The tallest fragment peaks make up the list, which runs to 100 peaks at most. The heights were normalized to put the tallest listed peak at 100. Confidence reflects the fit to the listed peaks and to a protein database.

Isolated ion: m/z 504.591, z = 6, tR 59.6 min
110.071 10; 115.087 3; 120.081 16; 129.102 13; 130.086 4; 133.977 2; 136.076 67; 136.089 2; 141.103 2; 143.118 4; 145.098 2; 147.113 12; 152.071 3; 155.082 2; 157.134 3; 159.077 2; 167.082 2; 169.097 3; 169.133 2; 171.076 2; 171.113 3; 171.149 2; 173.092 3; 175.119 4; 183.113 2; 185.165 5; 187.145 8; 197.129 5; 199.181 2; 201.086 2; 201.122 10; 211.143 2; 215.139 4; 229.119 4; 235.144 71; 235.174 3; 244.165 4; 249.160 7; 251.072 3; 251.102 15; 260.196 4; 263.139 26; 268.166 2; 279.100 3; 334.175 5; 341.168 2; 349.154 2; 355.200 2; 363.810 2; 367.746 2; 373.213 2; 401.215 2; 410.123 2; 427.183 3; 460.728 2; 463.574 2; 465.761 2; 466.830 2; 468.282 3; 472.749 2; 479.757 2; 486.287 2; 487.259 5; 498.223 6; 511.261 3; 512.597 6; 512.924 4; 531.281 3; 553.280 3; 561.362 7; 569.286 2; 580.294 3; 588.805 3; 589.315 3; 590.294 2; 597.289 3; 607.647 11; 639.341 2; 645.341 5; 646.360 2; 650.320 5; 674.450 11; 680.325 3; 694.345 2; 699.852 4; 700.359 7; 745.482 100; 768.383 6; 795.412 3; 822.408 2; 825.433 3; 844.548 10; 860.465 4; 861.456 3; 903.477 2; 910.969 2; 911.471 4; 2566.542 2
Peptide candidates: {"APVDDVTLDYLTALHVAAHC(+57.02)GHYRVTK": "90%"}
Chemical formula: C134H208N38O40S | Calculated monoisotopic mass: 3021.5131 Da | Cleavages seen: 11 of 26 | Measured neutral mass: 3021.502 Da | Residues whose order the peaks leave open: A1-P2, T7-Y10, T12-L14, A17-C20, G21-T26
Peak labels: {"imm(H)": 110.071, "y1-18": 129.102, "y1-17": 130.086, "imm(Y)": 136.076, "a2": 141.103, "y1": 147.113, "b2": 169.097, "b3": 268.166, "internal PVDD": 427.183, "b5": 498.223, "y13^3+": 512.597, "b6": 597.289, "y16^3+": 607.647, "y17^3+": 645.341, "y11^2+": 650.320, "b7-18": 680.325, "y12^2+": 699.852, "y12^2+ isotope": 700.359, "y13^2+": 768.383, "y7": 860.465, "y16^2+": 910.969, "y16^2+ isotope": 911.471}
Likely co-fragmented peptide: YVALTSLLK, 2+, precursor 504.31. Ions: y2 260.196, b2 263.139, b3 334.175, y5 561.362, y7 745.482, y8 844.548

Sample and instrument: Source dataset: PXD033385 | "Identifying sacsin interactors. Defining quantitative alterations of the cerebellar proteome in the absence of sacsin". Species in the dataset: Homo sapiens and Mus musculus. The sample: strain: C57BL/6; material: cerebellum; genotype: wild type; extract: whole tissue lysate (8 M urea); method: Orbitrap Exploris 480. Digestion: trypsin. Ions fragmented via HCD.